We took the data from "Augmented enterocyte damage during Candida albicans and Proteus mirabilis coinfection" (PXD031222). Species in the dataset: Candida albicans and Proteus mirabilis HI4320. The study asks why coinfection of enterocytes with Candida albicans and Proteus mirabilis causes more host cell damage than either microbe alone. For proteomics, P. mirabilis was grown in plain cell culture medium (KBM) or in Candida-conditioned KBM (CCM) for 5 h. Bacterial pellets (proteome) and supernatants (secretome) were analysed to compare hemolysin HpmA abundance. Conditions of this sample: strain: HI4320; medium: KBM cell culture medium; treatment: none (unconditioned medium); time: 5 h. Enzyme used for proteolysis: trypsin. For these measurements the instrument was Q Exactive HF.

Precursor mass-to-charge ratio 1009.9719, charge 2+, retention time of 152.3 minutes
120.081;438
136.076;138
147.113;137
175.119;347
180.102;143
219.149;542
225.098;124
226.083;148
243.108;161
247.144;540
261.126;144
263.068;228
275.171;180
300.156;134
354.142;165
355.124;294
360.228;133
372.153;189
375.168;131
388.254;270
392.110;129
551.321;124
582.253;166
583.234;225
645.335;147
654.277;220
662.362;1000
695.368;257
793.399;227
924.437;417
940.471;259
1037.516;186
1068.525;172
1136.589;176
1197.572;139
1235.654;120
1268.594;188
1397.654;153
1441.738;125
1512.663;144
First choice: VFIM[+15.9949]DEAEQFMPNYLR (99%)
Molecular formula: C91H135N21O27S2 | Bonds covered: 9 of 15 | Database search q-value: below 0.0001 | Protein: Chaperone protein HtpG (htpG, B4F1Q3) | Location: 304-319 | Measured neutral mass: 2017.929 Da | Stretches of unproven order: V1-F2, M4-D5, E6-A7, P12-L15
Matched peaks: 175.119: y1 | 662.362: y5 | 793.399: y6 | 940.471: y7 | 1068.525: y8 | 1197.572: y9 | 1397.654: y11 | 247.144: b2 | 360.228: b3 | 645.335: y5-NH3 | 219.149: a2 | 261.126: int IM[+15.9949] | 263.068: int M[+15.9949]D | 375.168: int PNY | 392.110: int M[+15.9949]DE | 120.081: imm. F | 136.076: imm. Y